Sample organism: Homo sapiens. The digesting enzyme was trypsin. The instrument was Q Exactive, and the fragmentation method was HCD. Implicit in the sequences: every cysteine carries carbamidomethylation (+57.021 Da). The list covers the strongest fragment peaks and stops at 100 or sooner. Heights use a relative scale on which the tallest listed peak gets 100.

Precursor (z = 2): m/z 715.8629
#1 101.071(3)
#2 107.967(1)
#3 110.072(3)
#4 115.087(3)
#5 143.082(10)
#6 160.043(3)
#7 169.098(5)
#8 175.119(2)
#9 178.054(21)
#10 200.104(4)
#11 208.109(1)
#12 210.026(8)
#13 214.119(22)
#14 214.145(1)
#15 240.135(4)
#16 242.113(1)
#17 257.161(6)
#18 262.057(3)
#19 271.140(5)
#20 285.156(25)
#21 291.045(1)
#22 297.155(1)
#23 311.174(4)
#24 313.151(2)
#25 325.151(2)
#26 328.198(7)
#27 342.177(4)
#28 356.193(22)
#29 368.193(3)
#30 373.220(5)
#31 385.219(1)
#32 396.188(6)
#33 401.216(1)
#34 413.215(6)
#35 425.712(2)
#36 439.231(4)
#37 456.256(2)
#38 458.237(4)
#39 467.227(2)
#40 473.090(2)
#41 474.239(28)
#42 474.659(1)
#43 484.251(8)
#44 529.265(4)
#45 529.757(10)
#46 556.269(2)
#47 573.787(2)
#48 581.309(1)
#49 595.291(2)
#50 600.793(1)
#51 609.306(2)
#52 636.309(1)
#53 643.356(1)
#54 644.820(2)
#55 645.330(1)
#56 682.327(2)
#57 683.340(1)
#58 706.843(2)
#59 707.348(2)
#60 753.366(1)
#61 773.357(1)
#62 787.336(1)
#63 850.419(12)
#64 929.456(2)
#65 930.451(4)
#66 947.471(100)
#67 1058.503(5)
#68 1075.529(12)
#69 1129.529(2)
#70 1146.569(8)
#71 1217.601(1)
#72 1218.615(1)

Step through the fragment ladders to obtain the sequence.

The precursor ion at m/z 715.8629 carries charge 2+, so its neutral mass is 1429.711 Da.

In the y series, reading runs from the C-terminus and begins at water plus a proton (19.018):
y1 175.119: +156.101 = R
y3 401.216: +226.097 = possibly E + P
y4 458.237: +57.021 = G
y5 595.291: +137.054 = H
y6 682.327: +87.036 = S
y7 753.366: +71.039 = A
y8 850.419: +97.053 = P
y9 947.471: +97.052 = P
y10 1075.529: +128.058 = Q
y11 1146.569: +71.040 = A
y12 1217.601: +71.032 = A
Between the last y ion and the whole peptide (MH+): 213.12 = possibly G + R, or N + V

Series: b; read from: N-terminus; start: a proton (1.007):
b2 143.082: +142.075 = tentatively A + A
b3 214.119: +71.037 = A
b4 285.156: +71.037 = A
b5 356.193: +71.037 = A
b6 484.251: +128.058 = Q
b7 581.309: +97.058 = P

The steps fix [gap 142.075]AAAQPPASHG[gap 226.097]R, where a mass stands for residues that they leave open.

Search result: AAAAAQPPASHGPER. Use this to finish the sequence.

Gap 142.075 -> AA (142.074)
Gap 226.097 -> PE (226.095)
Calculated mass 1429.706 Da; observed 1429.711 Da.

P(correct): 99%
Annotated peaks:
101.07	immonium Q
110.07	immonium H
115.09	a2
143.08	b2
169.10	internal PA
175.12	y1
200.10	internal AQ
214.12	b3
257.16	a4
271.14	internal AAQ
285.16	b4
297.16	internal AQP
328.20	a5
342.18	internal AAAQ
356.19	b5
368.19	internal AAQP
401.22	y3
425.71	y8(2+)
456.26	a6
458.24	y4
467.23	b6-17
474.24	y9(2+)
484.25	b6
529.27	y10-18(2+)
529.76	y10-17(2+)
573.79	y11(2+)
581.31	b7
595.29	y5
600.79	y12-17(2+)
609.31	y12(2+)
636.31	y13-17(2+)
644.82	y13(2+)
682.33	y6
707.35	precursor-17(2+)
753.37	y7
850.42	y8
929.46	y9-18
930.45	y9-17
947.47	y9
1058.50	y10-17
1075.53	y10
1146.57	y11
1217.60	y12
1218.62	y12+i